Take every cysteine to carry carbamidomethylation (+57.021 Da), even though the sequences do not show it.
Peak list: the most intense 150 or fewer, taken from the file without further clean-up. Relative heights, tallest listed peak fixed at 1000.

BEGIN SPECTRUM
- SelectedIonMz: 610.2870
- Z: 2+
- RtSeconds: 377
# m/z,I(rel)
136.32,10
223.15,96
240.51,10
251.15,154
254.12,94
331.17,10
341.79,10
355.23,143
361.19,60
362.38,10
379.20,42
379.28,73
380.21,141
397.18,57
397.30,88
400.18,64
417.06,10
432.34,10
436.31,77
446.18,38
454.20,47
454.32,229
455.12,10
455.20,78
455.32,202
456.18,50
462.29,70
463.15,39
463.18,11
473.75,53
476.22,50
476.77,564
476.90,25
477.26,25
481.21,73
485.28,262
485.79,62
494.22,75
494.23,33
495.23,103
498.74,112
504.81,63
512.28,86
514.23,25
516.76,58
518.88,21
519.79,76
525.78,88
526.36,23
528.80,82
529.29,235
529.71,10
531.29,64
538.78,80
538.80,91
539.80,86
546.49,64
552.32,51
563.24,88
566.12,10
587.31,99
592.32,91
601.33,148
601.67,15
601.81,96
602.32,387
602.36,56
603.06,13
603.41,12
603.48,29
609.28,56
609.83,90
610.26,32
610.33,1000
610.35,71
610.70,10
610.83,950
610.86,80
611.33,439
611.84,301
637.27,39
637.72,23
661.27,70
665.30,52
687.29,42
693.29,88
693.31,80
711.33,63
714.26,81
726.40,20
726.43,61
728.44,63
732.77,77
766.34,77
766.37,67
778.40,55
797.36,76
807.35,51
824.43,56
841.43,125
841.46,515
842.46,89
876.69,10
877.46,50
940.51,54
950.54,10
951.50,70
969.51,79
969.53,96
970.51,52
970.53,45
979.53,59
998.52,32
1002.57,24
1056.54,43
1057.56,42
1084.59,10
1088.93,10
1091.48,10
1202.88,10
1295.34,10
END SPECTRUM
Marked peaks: 397.30 (y3), 454.32 (y4), 726.43 (y7), 841.46 (y8), 969.53 (y9), 485.28 (y9²⁺), 251.15 (b2), 379.20 (b3), 494.22 (b4), 766.34 (b7), 436.31 (y4-H2O), 824.43 (y8-NH3), 951.50 (y9-H2O), 361.19 (b3-H2O), 476.22 (b4-H2O), 223.15 (a2), 601.33 (precursor-H2O²⁺), 362.38 (b3-H2O isotope), 455.12 (y4 isotope), 842.46 (y8 isotope), 970.51 (y9 isotope)
Best match: YSQDNSAGHIK, very high, 99%
Modified residues: none; Molecular formula: C51H78N16O19; Calculated mass: 1218.5629 Da; Precursor mass error: -2.8 ppm; Bonds covered: 5 of 10; Taxon: Saccharomyces cerevisiae; Neutral mass: 1218.559 Da; Order not fixed by the main ion series: Y1-S2, N5-A7, H9-K11

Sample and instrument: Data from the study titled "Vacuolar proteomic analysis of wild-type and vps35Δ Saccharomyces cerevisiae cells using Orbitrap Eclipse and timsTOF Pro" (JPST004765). The sample was taken from Saccharomyces cerevisiae. Recorded for this sample: strain: BY4741; material: isolated vacuoles; genotype: wild type; time: stationary phase. Protein digestion was performed with trypsin. Fragment m/z values are accurate only to about 0.5.